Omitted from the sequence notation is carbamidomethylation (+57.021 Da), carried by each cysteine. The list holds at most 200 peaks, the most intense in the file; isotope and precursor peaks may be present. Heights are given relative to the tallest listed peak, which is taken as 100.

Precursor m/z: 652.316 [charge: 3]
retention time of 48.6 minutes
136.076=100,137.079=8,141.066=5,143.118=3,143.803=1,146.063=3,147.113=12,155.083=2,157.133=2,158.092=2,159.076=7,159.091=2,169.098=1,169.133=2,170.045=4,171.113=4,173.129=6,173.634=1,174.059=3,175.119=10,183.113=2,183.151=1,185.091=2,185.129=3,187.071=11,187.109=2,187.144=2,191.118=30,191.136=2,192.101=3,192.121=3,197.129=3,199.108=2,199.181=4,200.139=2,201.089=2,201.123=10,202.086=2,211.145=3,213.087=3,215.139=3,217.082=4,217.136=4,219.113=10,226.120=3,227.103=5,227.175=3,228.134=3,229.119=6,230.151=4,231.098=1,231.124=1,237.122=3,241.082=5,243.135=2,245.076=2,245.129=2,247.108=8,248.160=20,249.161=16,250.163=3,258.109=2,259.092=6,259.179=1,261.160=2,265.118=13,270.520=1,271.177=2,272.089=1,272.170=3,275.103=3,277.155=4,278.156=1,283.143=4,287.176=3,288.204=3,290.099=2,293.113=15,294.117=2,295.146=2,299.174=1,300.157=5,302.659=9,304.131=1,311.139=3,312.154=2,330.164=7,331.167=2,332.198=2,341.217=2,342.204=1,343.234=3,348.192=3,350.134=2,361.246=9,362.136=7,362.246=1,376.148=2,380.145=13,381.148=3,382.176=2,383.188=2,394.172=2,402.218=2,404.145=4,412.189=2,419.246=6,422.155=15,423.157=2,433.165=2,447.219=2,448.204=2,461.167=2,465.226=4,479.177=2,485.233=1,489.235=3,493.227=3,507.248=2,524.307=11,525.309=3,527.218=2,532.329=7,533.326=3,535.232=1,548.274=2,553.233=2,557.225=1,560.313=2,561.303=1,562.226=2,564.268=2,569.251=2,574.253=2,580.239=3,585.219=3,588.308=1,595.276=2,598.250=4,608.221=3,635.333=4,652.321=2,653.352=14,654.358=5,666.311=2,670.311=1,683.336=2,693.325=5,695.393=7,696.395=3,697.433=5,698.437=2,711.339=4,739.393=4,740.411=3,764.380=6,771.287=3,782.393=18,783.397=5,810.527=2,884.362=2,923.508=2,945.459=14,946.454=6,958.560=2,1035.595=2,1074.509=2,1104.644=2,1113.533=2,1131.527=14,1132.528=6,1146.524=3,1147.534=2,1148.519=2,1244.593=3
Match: AFYTDLLGEYEEYITK
P(correct): 99%
Not ruled out: nothing close
Modifications: none
Formula: C92H131N17O30
Calculated monoisotopic mass: 1953.9248 Da
Intensity explained: 66%
Bonds covered: 12 of 15
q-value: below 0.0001
Source protein: Ornithine aminotransferase (EmuJ_001032200, U6I0U1)
Protein's organism: Echinococcus multilocularis
Order not shown by the fragments: A1-F2, T4-D5
Identified fragments: 136.076 [immonium Y], 137.079 [immonium Y iso1], 143.118 [int LG-CO], 147.113 [y1], 159.076 [int GE-CO], 171.113 [int LG], 187.071 [int GE], 187.144 [int IT-CO], 191.118 [a2], 192.121 [a2 iso1], 197.129 [int IT-H2O], 199.181 [int LL-CO], 201.123 [int DL-CO], 215.139 [int IT], 217.082 [int TD], 219.113 [b2], 227.175 [int LL], 229.119 [int DL], 230.151 [y2-H2O], 231.098 [int EE-CO], 237.122 [int YT-CO], 241.082 [int EE-H2O], 247.108 [int YT-H2O], 248.160 [y2], 249.161 [int YI-CO], 250.163 [int YI-CO iso1], 259.092 [int EE], 265.118 [int YT], 275.103 [int EY-H2O], 277.155 [int YI], 278.156 [int YI iso1], 283.143 [int FY-CO], 293.113 [int EY], 294.117 [int EY iso1], 300.157 [int LGE], 311.139 [int FY], 312.154 [int TDL-H2O], 330.164 [int TDL], 331.167 [int TDL iso1], 342.204 [int DLL], 343.234 [y3-H2O], 350.134 [int GEY], 361.246 [y3], 362.136 [int YTD-H2O], 362.246 [y3 iso1], 380.145 [int YTD], 381.148 [int YTD iso1], 382.176 [b3], 383.188 [y6-NH3²⁺], 404.145 [int EYE-H2O], 412.189 [int FYT], 422.155 [int EYE], 423.157 [int EYE iso1], 479.177 [int GEYE], 493.227 [int YTDL], 507.248 [int EYIT], 524.307 [y4], 525.309 [y4 iso1], 527.218 [int FYTD], 580.239 [b5-H2O], 585.219 [int YEEY], 598.250 [b5], 683.336 [a6], 693.325 [b6-H2O], 711.339 [b6], 764.380 [y6-H2O], 782.393 [y6], 783.397 [y6 iso1], 945.459 [y7], 946.454 [y7 iso1], 1074.509 [y8], 1131.527 [y9], 1132.528 [y9 iso1]

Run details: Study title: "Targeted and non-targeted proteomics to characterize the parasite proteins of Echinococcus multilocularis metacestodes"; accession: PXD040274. Sample origin: Echinococcus multilocularis. Sample details: material: metacestode vesicle tissue; method: nanoLC C18, Q Exactive, data-dependent label-free. Peptides were generated by digestion with trypsin. Fragmentation was carried out by HCD.